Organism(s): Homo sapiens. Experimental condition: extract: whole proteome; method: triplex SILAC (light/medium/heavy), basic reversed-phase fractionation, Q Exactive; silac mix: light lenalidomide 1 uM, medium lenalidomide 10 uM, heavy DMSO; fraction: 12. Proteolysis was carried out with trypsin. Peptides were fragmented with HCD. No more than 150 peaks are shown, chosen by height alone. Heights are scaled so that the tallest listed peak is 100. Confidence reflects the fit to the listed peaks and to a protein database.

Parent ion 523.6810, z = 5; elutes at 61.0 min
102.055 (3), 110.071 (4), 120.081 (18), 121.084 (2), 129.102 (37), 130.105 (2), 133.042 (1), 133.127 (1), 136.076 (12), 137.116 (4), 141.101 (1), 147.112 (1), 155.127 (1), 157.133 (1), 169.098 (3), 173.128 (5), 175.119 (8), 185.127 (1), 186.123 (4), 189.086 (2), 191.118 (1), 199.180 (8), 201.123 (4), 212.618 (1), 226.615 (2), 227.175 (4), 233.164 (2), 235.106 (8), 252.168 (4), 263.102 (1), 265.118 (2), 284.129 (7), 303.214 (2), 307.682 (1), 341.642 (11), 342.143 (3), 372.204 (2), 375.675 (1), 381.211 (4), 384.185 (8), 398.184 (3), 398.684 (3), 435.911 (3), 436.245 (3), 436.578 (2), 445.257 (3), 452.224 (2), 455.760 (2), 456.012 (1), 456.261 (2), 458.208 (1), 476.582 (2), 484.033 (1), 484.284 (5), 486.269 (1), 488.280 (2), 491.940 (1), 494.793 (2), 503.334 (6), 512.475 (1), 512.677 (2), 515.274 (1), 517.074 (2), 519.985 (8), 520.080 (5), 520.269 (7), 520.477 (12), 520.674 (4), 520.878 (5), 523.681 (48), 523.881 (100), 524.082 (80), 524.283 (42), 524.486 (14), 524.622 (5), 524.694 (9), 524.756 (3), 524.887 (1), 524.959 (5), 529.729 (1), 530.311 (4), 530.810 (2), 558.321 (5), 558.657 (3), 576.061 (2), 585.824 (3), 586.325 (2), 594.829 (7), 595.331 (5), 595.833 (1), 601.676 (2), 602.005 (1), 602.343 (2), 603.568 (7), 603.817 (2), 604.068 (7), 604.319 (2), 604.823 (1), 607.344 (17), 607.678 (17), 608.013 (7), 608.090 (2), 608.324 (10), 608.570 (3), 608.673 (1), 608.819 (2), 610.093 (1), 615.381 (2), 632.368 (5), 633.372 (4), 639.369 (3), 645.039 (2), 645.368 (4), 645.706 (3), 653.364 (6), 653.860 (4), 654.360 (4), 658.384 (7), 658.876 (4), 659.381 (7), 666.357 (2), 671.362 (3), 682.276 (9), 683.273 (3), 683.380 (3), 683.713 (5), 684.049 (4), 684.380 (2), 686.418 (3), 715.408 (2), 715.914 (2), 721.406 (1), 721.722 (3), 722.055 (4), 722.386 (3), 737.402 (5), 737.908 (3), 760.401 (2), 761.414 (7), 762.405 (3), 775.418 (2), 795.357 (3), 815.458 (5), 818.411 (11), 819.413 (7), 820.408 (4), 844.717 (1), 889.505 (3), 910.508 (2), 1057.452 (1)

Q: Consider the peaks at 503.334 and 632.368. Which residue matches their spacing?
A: Delta = 129.034; match: glutamate (E) (residue mass 129.043).

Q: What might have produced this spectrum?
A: GKEHDDIFDKLKEAVKEESIKR
Est. probability: 0.99

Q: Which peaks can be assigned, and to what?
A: y1+ = 175.119 | y2+ = 303.214 | y4+ = 503.334 | y4++ = 252.168 | y5+ = 632.368 | y6+ = 761.414 | y6++ = 381.211 | y7+ = 889.505 | y7++ = 445.257 | y8++ = 494.793 | y9++ = 530.311 | y10++ = 594.829 | y11++ = 658.876 | y13+++ = 519.985 | y14+++ = 558.321 | y15++ = 910.508 | y15+++ = 607.344 | y16+++ = 645.039 | y17+++ = 683.380 | y18+++ = 721.722 | b2+ = 186.123 | b4+ = 452.224 | b4++ = 226.615 | b5++ = 284.129 | b6+ = 682.276 | b6++ = 341.642 | b7+ = 795.357 | b7++ = 398.184 | b9+ = 1057.452 | y5-H2O++ = 307.682 | y6-H2O++ = 372.204 | y7-H2O++ = 436.245 | y10-H2O++ = 585.824 | b2-NH3+ = 169.098 | precursor-H2O^5 = 520.080 | precursor-NH3^5 = 520.269 | precursor^5 = 523.681 | internal SI-CO = 173.128 | internal SI = 201.123 | internal FD-CO = 235.106 | internal FD = 263.102 | imm. E = 102.055 | imm. H = 110.071 | imm. F = 120.081 | imm. F isotope = 121.084 | b6++ isotope = 342.143 | b7++ isotope = 398.684 | precursor^5 isotope = 523.881 | precursor^5 2nd isotope = 524.082 | precursor^5 3rd isotope = 524.283 | y9++ isotope = 530.810 | y14+++ isotope = 558.657 | y10-H2O++ isotope = 586.325 | y10++ isotope = 595.331 | y10++ 2nd isotope = 595.833 | y15+++ isotope = 607.678 | y15+++ 2nd isotope = 608.013 | y5+ isotope = 633.372 | y16+++ isotope = 645.368 | y16+++ 2nd isotope = 645.706 | y17+++ isotope = 683.713 | y17+++ 2nd isotope = 684.049 | y17+++ 3rd isotope = 684.380 | y18+++ isotope = 722.055 | y18+++ 2nd isotope = 722.386

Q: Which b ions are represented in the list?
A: b2, b4, b5, b6, b7 and b9.

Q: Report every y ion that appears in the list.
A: y1, y2, y4, y5, y6, y7, y8, y9, y10, y11, y13, y14, y15, y16, y17 and y18.